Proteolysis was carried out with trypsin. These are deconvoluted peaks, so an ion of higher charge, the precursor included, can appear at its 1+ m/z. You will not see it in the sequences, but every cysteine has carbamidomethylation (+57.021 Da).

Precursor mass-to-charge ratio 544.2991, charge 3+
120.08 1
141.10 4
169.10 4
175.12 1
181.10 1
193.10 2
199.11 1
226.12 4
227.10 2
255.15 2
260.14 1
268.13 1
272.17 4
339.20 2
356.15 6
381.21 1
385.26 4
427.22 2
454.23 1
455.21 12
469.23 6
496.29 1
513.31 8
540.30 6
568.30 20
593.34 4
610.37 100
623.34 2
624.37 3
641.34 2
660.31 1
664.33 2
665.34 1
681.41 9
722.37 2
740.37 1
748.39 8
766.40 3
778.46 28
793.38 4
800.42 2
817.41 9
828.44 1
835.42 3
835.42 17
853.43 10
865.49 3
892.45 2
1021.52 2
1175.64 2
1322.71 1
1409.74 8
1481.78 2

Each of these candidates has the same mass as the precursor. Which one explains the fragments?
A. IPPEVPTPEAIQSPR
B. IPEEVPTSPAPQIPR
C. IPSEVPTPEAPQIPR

B, IPEEVPTSPAPQIPR.

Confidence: very strong
Identified fragments: y1 (175.12), y2 (272.17), y3 (385.26), y4 (513.31), y5 (610.37), y6 (681.41), y7 (778.46), y8 (865.49), b4 (469.23), b5 (568.30), b7 (766.40), b8 (853.43), b10 (1021.52), y2-NH3 (255.15), y4-NH3 (496.29), y5-NH3 (593.34), b7-H2O (748.39), b8-H2O (835.42), a5 (540.30), internal PA-CO (141.10), internal PA (169.10), internal PT-H2O (181.10), internal PT (199.11), internal PQ (226.12), internal PE (227.10), internal PQI (339.20), internal PEE (356.15), internal EVPT (427.22), internal PTSPA (454.23), internal PEEV (455.21)